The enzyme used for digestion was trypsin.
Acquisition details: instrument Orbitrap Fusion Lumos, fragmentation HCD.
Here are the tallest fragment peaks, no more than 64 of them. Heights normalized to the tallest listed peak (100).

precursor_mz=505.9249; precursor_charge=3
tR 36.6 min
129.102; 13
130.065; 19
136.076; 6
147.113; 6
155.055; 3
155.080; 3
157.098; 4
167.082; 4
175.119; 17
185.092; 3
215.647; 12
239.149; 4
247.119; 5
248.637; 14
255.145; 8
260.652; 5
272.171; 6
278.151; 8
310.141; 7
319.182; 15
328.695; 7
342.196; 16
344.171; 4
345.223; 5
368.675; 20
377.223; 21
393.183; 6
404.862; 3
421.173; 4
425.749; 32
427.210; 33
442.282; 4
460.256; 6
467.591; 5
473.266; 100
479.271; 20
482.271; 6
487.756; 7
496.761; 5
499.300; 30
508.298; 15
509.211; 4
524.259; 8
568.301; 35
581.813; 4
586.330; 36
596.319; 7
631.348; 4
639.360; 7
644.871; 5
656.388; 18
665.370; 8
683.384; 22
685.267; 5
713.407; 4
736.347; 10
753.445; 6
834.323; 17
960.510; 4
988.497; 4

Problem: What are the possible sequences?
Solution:
1. VRGWS[Phospho]PPPEVRR (0.99)

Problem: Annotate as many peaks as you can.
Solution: 175.119: y1, 215.647: y3^2, 239.149: b2-NH3, 328.695: y5^2, 377.223: y6^2, 425.749: y7^2, 460.256: y8-H3PO4^2, 473.266: prec-H3PO4^3, 482.271: int PEVR, 568.301: b5-H3PO4, 581.813: y10-H3PO4^2, 639.360: y5-NH3, 656.388: y5, 753.445: y6, 988.497: b9-H3PO4